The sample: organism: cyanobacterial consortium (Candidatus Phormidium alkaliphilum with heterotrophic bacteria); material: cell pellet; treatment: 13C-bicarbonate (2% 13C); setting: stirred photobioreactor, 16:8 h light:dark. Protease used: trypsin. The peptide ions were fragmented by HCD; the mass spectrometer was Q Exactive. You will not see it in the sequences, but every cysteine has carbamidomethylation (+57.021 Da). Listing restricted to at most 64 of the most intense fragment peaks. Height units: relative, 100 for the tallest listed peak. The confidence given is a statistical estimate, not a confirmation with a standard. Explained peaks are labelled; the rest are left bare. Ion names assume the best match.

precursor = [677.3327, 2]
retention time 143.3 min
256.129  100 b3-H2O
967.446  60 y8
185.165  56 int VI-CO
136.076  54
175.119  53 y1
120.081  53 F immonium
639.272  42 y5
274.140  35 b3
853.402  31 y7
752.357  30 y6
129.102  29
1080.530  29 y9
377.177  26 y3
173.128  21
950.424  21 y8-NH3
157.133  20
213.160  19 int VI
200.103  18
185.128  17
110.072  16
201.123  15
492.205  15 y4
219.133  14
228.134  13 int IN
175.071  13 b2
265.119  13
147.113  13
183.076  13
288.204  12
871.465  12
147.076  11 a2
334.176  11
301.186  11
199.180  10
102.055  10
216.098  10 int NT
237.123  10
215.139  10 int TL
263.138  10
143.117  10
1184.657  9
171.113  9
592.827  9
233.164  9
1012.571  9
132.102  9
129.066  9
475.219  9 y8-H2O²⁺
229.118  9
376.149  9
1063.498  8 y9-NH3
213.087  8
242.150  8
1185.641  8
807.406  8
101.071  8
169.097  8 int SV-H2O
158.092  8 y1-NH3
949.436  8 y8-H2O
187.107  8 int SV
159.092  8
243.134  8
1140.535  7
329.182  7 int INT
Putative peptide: SSVINTLFDSDR, 99%
Theoretical neutral mass: 1352.6572 Da
Precursor error: -4.7 ppm
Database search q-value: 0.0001
Residues the ladder does not order: S10-D11